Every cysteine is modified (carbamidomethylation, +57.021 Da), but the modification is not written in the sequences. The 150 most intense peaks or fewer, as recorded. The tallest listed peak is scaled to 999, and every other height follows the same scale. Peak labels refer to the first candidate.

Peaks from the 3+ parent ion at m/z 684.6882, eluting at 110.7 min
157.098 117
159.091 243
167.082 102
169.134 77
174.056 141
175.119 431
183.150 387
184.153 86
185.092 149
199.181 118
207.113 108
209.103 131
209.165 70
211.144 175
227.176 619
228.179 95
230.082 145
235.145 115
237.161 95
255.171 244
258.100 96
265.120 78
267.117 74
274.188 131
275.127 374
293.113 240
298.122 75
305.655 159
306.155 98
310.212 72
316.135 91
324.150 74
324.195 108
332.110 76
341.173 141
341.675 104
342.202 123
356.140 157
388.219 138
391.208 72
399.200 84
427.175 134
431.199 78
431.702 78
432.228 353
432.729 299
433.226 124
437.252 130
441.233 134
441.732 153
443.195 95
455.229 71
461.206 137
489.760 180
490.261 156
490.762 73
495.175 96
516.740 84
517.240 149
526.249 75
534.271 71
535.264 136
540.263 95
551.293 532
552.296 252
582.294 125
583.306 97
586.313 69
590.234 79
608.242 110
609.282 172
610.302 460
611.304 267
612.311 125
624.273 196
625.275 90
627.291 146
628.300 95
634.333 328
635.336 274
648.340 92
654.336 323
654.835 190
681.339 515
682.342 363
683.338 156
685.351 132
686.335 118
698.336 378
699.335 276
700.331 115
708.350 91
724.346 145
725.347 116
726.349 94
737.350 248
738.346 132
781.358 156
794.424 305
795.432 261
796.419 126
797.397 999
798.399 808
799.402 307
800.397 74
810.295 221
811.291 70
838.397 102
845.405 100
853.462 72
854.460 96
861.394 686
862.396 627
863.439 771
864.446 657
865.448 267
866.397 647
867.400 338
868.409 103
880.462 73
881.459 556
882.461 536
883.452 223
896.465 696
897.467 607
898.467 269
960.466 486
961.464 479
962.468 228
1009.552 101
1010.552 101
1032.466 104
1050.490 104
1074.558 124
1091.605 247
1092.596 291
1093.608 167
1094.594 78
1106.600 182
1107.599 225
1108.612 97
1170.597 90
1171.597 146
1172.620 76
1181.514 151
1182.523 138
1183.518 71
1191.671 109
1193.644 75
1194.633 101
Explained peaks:
175.119 y1
274.188 y2
437.252 y3
551.293 y4
698.336 y5
861.394 y6
431.199 y6 2+
960.466 y7
1170.597 y9
157.098 b1
441.732 b8 2+
1092.596 b10
1191.671 b11
534.271 y4-NH3
634.333 y5-CH4SO
797.397 y6-CH4SO
399.200 y6-CH4SO 2+
896.465 y7-CH4SO
1009.552 y8-CH4SO
1106.600 y9-CH4SO
431.702 y6 2+ M+1
552.296 y4 M+1
635.336 y5-CH4SO M+1
699.335 y5 M+1
798.399 y6-CH4SO M+1
799.402 y6-CH4SO M+2
862.396 y6 M+1
897.467 y7-CH4SO M+1
898.467 y7-CH4SO M+2
961.464 y7 M+1
962.468 y7 M+2
1010.552 y8-CH4SO M+1
1093.608 b10 M+1
1107.599 y9-CH4SO M+1
1108.612 y9-CH4SO M+2
Sequence: (carb)-IVSMHALSPIVYM(ox)NYVR
Match probability: 90%
Mods: carbamylation on the N-terminus and oxidation on M13; Calculated mass: 2051.0332 Da; Precursor mass error: +4.6 ppm; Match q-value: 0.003; Observed mass: 2051.043 Da; Order not shown by the fragments: V2-S8, P9-I10

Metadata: The material is from Bombyx mori. Experimental condition: material: whole animal; time: egg, freshly laid (white); stage: egg. Digestion of the proteins employed trypsin. Tandem mass spectra were obtained on Orbitrap Exploris 480 by means of HCD fragmentation.